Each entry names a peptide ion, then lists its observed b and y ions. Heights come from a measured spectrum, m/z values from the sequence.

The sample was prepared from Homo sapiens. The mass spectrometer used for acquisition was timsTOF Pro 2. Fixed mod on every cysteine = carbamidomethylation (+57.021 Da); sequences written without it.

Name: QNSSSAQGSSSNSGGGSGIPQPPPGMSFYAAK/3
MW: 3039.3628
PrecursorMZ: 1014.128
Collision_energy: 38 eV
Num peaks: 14
504.205 7 b5
583.289 81 y11++
686.351 49 y6
695.845 100 y13++
703.301 16 b7
817.391 13 y7
847.354 42 b9
971.466 6 y9
1068.518 16 y10
1135.461 6 b12
1165.571 14 y11
1169.542 38 y25++
1390.682 32 y13
1650.695 26 b19

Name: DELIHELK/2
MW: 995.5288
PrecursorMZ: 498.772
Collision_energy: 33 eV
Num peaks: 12
245.077 38 b2
260.197 100 y2
358.161 58 b3
389.239 65 y3
471.245 70 b4
526.298 80 y4
608.304 41 b5
639.382 85 y5
737.346 38 b6
752.466 23 y6
850.430 41 b7
881.509 13 y7

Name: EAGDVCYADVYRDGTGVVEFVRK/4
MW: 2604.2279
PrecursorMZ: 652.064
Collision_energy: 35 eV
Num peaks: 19
373.135 42 b4
402.282 49 y3
472.204 36 b5
546.314 13 y10++
549.351 26 y4
678.393 100 y5
681.878 40 y12++
763.410 42 y13++
777.462 33 y6
795.298 35 b7
812.944 46 y14++
870.457 38 y15++
905.976 48 y16++
933.552 21 y8
987.508 29 y17++
1034.599 36 y9
1067.523 55 y18++
1091.621 21 y10
1206.648 28 y11

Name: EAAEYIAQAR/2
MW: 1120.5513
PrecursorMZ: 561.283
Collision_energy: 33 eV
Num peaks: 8
246.156 19 y2
374.215 18 y3
445.252 100 y4
558.336 18 y5
721.399 46 y6
850.442 29 y7
921.479 24 y8
992.516 12 y9

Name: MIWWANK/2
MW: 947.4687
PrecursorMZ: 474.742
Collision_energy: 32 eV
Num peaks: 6
261.156 100 y2
332.193 93 y3
518.272 70 y4
688.328 24 b5
704.352 54 y5
817.436 23 y6

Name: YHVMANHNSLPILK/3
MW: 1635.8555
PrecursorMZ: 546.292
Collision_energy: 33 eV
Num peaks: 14
301.130 37 b2
400.198 88 b3
461.279 100 y8++
527.730 78 b9++
531.238 83 b4
583.418 85 y5
602.276 40 b5
670.450 12 y6
716.318 96 b6
853.377 64 b7
921.552 48 y8
967.420 85 b8
1054.452 47 b9
1167.536 46 b10

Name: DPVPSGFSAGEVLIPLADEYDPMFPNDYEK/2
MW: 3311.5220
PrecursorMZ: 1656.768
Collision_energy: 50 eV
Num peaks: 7
765.341 80 y6
787.362 60 b8
912.410 48 y7
1140.503 100 y9
1143.532 34 b12
1369.700 68 b14
1418.593 46 y11

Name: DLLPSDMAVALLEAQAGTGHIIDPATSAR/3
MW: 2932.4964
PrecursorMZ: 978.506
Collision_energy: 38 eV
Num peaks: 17
229.118 66 b2
602.326 33 y6
619.828 78 y12++
648.339 100 y13++
717.353 78 y7
772.355 46 b7
783.405 57 y16++
830.437 47 y8
847.926 47 y17++
904.469 72 y18++
995.999 69 b20++
1013.497 65 b10
1046.063 48 y21++
1081.582 83 y22++
1147.102 68 y23++
1204.616 54 y24++
1296.658 58 y26++

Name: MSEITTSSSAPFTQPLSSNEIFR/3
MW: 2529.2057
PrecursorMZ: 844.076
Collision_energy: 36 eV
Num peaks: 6
348.122 65 b3
765.389 70 y6
768.396 47 y13++
852.421 51 y7
995.435 10 b10
1062.558 100 y9

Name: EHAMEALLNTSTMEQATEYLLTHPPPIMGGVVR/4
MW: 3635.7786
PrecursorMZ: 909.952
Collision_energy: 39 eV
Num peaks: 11
555.766 75 b10++
669.266 39 b6
782.350 39 b7
895.434 68 b8
929.919 54 b17++
940.509 50 y17++
976.027 64 y18++
1022.582 47 y10
1040.056 23 y19++
1159.641 50 y11
1170.098 100 y21++

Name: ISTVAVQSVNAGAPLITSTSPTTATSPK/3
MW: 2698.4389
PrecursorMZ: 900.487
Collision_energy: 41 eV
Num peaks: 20
445.235 84 y9++
472.277 12 b5
571.345 37 b6
699.404 100 b7
705.378 11 y7
751.409 71 y15++
802.430 70 y8
889.463 64 y9
907.978 100 y19++
990.510 76 y10
999.547 58 b10
1070.584 48 b11
1077.542 89 y11
1127.605 44 b12
1178.590 57 y12
1198.643 76 b13
1199.645 66 y25++
1291.674 76 y13
1408.779 28 b15
1501.811 10 y15